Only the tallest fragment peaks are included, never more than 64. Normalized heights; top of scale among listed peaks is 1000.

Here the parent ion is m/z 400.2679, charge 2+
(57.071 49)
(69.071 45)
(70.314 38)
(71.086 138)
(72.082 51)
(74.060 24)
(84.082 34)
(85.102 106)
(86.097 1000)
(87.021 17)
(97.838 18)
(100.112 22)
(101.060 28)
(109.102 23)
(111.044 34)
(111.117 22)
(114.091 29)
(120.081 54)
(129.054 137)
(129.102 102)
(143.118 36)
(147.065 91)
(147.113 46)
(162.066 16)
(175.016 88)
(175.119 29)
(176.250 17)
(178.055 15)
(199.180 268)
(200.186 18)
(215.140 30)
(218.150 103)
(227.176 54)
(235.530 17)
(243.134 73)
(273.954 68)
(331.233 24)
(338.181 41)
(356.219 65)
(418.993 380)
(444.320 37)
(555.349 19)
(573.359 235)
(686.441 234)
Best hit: ILELLAK
Estimated confidence: very weak, 35%
Alternatives: LLELLAK - very weak, 30%; ILELIAK - very weak, 30%
Peaks accounted for under the best match: 147.113 = y1; 218.150 = y2; 331.233 = y3; 444.320 = y4; 573.359 = y5; 686.441 = y6; 227.176 = b2; 356.219 = b3; 129.102 = y1-18; 555.349 = y5-18; 199.180 = a2; 215.140 = int(LE-28); 243.134 = int(LE); 84.082 = imm(K-17); 86.097 = imm(L/I); 200.186 = a2+i

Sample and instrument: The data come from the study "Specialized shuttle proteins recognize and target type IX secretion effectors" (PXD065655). Organism(s): Flavobacterium johnsoniae. The sample: strain: CJ1827 (streptomycin-resistant derivative of ATCC 17061); material: cell lysate; medium: Casitone Yeast Extract (CYE); extract: anti-GFP co-immunoprecipitation after DSSO cross-linking. Protease for the digest: trypsin. Instrument used: Q Exactive Plus. Fragments with a clear isotope pattern were recalculated as singly charged ions.